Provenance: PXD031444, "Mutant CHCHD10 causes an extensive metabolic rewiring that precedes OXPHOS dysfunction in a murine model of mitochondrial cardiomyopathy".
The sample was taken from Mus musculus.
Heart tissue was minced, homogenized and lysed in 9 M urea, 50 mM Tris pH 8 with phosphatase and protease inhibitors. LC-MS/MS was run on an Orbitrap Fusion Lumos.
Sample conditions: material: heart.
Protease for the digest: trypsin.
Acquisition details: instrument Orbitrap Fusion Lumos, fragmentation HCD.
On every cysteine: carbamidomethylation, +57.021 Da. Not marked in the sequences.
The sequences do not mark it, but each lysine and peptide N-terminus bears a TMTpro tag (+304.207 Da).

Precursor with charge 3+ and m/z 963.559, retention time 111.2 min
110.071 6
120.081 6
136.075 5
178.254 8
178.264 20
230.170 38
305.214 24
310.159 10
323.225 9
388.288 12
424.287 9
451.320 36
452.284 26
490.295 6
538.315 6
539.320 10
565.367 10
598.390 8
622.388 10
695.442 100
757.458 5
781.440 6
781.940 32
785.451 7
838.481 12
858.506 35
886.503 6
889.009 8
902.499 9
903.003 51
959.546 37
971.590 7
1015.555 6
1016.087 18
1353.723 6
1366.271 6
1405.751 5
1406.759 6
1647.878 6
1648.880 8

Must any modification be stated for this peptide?
Nope.

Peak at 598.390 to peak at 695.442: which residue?
They sit 97.052 apart, and that matches proline (P) (residue mass 97.053).

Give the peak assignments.
* 451.320 = y1
* 598.390 = y2
* 695.442 = y3
* 858.506 = y4
* 971.590 = y5
* 452.284 = b1
* 565.367 = b2
* 622.388 = b3
* 785.451 = b4
* 886.503 = b5
* 781.940 = b8^2+
* 838.481 = b9^2+
* 903.003 = b10^2+
* 959.546 = b11^2+
* 1016.087 = b12^2+
* 424.287 = a1
* 757.458 = a4
* 120.081 = imm. F
* 136.075 = imm. Y
* 305.214 = whole tag

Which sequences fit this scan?
FLGYTEKDLELLYPFK [almost certain]

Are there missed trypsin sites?
1, namely after K7.

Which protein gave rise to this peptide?
Epoxide hydrolase 1 (Ephx1, Q9D379), residues 271 to 286.

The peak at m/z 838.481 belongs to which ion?
The peak at m/z 838.481 is the ion b9^2+, which here means the first 9 residues (FLGYTEKDL), charge 2+.